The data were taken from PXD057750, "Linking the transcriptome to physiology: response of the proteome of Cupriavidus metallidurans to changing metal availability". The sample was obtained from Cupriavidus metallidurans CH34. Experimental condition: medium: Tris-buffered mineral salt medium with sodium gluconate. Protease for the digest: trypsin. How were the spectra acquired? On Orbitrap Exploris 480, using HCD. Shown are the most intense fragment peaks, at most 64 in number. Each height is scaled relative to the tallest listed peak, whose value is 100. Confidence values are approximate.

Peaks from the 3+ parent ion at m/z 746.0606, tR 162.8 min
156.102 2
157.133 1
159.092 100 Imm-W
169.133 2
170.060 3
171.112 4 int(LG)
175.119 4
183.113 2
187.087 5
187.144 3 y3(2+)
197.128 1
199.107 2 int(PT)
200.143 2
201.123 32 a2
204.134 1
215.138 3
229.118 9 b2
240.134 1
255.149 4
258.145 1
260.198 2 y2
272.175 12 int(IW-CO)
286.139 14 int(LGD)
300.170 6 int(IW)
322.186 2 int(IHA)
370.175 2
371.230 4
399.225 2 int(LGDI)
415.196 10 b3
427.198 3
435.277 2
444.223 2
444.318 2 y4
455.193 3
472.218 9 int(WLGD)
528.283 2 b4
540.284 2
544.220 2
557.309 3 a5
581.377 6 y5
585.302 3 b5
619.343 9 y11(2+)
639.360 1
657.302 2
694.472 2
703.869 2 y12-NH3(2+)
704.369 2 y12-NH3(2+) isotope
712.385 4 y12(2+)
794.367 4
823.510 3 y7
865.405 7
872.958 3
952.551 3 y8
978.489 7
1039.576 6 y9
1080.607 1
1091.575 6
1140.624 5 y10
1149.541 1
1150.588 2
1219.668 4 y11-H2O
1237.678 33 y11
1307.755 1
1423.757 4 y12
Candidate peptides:
1. DIWLGDIWPTSEEIHALLK [99%]
Molecular formula: C105H158N24O30; Calculated monoisotopic mass: 2235.1576 Da; Intensity explained: 77%; Protein: Aconitate hydratase (acnA2, Q1LKF7); Location: 582-600; Precursor neutral mass: 2235.160 Da; Order not shown by the fragments: D1-I2, D6-I7, E13-I14, L18-K19